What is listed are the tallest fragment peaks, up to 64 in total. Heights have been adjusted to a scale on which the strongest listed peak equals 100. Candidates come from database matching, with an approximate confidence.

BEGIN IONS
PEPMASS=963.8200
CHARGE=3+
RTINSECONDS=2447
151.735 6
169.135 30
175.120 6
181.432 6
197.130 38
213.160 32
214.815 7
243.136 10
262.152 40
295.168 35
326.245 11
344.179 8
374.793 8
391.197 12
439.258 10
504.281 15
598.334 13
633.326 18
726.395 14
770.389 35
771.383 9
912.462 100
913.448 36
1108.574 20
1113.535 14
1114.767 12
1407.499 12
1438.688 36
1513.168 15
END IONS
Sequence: RAQLEQGEPVLETPVESQQHEIESR (99%)
Modified residues: none; Molecular formula: C121H197N37O45; Calculated mass: 2888.4264 Da; Intensity explained: 73%; Measured neutral mass: 2888.438 Da; Stretches of unproven order: R1-E5, G7-E8, P9-V10, L11-T13, P14-E16, S17-Q19
Identified fragments: 169.135 [int(PV-CO)], 175.120 [y1], 197.130 [int(PV)], 213.160 [int(VL)], 243.136 [int(LE)], 262.152 [y2], 391.197 [y3], 439.258 [int(EPVL)], 504.281 [y4], 598.334 [b5], 633.326 [y5], 726.395 [b6], 770.389 [y6], 912.462 [b8], 1108.574 [b10], 1113.535 [y9], 1438.688 [y12]

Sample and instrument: The sample is from Homo sapiens. Fragmented using HCD.